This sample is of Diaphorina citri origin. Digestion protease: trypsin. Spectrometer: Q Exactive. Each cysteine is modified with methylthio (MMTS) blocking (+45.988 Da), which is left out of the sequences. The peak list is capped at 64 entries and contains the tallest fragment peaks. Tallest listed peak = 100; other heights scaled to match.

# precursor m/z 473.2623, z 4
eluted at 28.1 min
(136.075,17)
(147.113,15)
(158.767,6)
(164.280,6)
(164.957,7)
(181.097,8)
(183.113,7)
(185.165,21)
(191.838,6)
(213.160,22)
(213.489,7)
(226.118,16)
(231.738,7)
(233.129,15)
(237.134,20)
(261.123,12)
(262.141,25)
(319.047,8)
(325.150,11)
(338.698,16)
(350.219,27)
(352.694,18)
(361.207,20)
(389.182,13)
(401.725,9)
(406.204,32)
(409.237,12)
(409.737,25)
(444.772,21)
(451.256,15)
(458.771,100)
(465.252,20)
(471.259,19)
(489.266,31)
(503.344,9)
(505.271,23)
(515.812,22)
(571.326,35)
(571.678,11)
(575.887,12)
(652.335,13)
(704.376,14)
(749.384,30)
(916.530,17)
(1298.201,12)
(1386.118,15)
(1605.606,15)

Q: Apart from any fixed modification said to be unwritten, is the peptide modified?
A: Nope.

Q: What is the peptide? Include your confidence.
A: IVHVDRPVPQPYQVDK
Assignment confidence: 99%

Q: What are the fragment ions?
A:
* 136.08 = Imm-Y
* 147.11 = y1
* 185.17 = a2
* 213.16 = b2
* 226.12 = internal-PQ
* 233.13 = internal-PY-CO
* 237.13 = internal-VH
* 261.12 = internal-PY
* 262.14 = y2
* 350.22 = b3
* 361.21 = y3
* 389.18 = internal-QPY
* 409.24 = b7^2+
* 458.77 = b8^2+
* 471.26 = y4-H2O
* 489.27 = y4
* 571.33 = b10^2+
* 652.34 = y5
* 749.38 = y6
* 916.53 = b8